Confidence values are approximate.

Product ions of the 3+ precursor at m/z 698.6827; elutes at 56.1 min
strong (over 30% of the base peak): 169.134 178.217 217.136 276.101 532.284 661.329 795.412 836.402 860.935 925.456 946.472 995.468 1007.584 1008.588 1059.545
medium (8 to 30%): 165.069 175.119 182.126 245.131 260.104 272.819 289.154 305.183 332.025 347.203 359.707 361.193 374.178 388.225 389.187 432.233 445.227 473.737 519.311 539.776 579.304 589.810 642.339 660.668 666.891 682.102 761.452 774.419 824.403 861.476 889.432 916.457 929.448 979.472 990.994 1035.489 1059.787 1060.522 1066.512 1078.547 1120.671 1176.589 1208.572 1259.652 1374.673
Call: LMEMSKDSLLGDK[+114.0429]GQTAR (99%)
Modified residues: a diglycine remnant of ubiquitin on K13
Chemical formula: C85H148N26O31S2
Cleavages seen: 13 of 17
From protein: DNA replication licensing factor MCM7 (MCM7, P33993)
Protein positions: 636-653
Organism: Homo sapiens
Precursor neutral mass: 2093.026 Da
Residues whose order the peaks leave open: S5-K6, S8-L9, G14-Q15, T16-A17
Fragment annotation: {"y1": 175.119, "a2": 217.136, "b2": 245.131, "y3": 347.203, "b3": 374.178, "y7²⁺": 445.227, "y8²⁺": 473.737, "y5": 532.284, "y6": 774.419, "y14²⁺": 795.412, "y15²⁺": 860.935, "y7": 889.432, "y16-H2O²⁺": 916.457, "y16²⁺": 925.456, "y8-NH3": 929.448, "y8": 946.472, "y17²⁺": 990.994, "b9": 1035.489, "y9": 1059.545, "y11": 1259.652, "y12": 1374.673}

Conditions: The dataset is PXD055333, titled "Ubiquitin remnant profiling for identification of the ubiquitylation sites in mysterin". The material is from Homo sapiens. Recorded for this sample: strain: HEK293T; material: cells; genotype: mysterin RING finger mutant (H4014N) overexpression; extract: K-ε-GG ubiquitin remnant peptide enrichment. Digestion protease: trypsin. Instrument and fragmentation method: Orbitrap Fusion Lumos, HCD.